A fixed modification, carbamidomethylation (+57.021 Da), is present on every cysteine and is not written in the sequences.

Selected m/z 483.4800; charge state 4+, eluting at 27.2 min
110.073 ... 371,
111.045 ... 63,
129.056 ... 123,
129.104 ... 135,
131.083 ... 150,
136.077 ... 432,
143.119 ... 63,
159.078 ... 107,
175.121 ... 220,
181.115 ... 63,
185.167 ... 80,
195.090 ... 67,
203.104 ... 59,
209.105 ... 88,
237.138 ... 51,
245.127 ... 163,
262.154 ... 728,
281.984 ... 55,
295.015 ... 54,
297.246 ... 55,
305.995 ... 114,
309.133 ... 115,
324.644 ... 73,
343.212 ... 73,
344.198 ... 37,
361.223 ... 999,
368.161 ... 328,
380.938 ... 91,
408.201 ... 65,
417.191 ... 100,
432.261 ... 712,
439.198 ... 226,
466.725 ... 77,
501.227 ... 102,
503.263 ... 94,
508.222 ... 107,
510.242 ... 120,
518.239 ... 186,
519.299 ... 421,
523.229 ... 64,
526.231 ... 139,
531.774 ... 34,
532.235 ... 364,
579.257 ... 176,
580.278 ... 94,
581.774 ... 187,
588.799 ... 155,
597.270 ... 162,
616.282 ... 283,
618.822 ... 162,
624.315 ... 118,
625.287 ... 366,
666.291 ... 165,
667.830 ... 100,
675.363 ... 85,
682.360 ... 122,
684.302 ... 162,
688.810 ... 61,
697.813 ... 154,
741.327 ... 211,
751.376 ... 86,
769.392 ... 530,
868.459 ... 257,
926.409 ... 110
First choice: TEHASASANGHVSYSAVSR, 0.99
Molecular formula: C79H123N27O30
Theoretical neutral mass: 1929.8929 Da
Explained intensity: 85%
Backbone bonds with an ion: 16 of 18
Source protein: Poliovirus receptor (PVR, P15151)
Location: 385-403
Order not shown by the fragments: T1-H3
Annotated peaks: 175.121 (y(1)), 262.154 (y(2)), 361.223 (y(3)), 181.115 (y(3)++), 432.261 (y(4)), 519.299 (y(5)), 682.360 (y(6)), 769.392 (y(7)), 868.459 (y(8)), 503.263 (y(9)++), 531.774 (y(10)++), 588.799 (y(11)++), 624.315 (y(12)++), 667.830 (y(13)++), 368.161 (b(3)), 439.198 (b(4)), 526.231 (b(5)), 597.270 (b(6)), 684.302 (b(7)), 926.409 (b(10)), 532.235 (b(11)++), 581.774 (b(12)++), 625.287 (b(13)++), 417.191 (b(13)+++), 245.127 (y(2)-NH3), 343.212 (y(3)-H2O), 344.198 (y(3)-NH3), 751.376 (y(7)-H2O), 580.278 (y(11)-NH3++), 508.222 (b(5)-H2O), 579.257 (b(6)-H2O), 666.291 (b(7)-H2O), 523.229 (b(11)-H2O++), 616.282 (b(13)-H2O++), 697.813 (b(14)-H2O++), 741.327 (b(15)-H2O++), 203.104 (a(2)), 131.083 (int. AS-CO), 159.078 (int. AS), 195.090 (int. GH), 209.105 (int. HA), 237.138 (int. HV), 309.133 (int. NGH), 408.201 (int. NGHV), 110.073 (imm. H), 136.077 (imm. Y)

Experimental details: Taxonomy: Homo sapiens. Tandem mass spectra were obtained by HCD.